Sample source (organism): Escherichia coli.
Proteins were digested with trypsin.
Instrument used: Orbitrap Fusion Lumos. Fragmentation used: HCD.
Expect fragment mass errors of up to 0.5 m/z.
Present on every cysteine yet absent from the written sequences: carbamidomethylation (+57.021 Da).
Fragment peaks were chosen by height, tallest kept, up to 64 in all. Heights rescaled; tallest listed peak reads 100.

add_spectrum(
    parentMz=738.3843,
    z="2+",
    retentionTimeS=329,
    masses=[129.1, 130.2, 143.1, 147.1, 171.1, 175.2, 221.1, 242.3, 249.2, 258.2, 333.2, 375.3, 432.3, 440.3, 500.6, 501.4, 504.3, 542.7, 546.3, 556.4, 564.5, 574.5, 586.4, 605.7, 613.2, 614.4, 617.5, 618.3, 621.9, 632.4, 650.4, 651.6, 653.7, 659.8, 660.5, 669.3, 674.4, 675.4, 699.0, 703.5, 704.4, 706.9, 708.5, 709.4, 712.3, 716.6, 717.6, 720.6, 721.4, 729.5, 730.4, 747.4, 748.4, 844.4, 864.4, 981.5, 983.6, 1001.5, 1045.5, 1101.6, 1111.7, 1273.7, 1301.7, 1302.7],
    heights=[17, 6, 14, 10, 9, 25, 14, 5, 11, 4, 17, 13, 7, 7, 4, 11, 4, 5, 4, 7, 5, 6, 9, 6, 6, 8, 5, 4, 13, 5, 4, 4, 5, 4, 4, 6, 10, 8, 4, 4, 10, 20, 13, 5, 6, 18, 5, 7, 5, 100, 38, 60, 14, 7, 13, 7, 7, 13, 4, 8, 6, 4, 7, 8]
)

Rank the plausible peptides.
TFVKRDPQEAER - 0.99

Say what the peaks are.
y1 175.2
y3 375.3
y4 504.3
y7 844.4
b2 249.2
b6 747.4
b9 1101.6
b11 1301.7
y6-NH3 712.3
y8-NH3 983.6
y9-NH3 1111.7
a2 221.1
a11 1273.7
b6 M+1 748.4

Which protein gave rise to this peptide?
Translation initiation factor IF-2 (infB, P0A706), residues 90 to 101.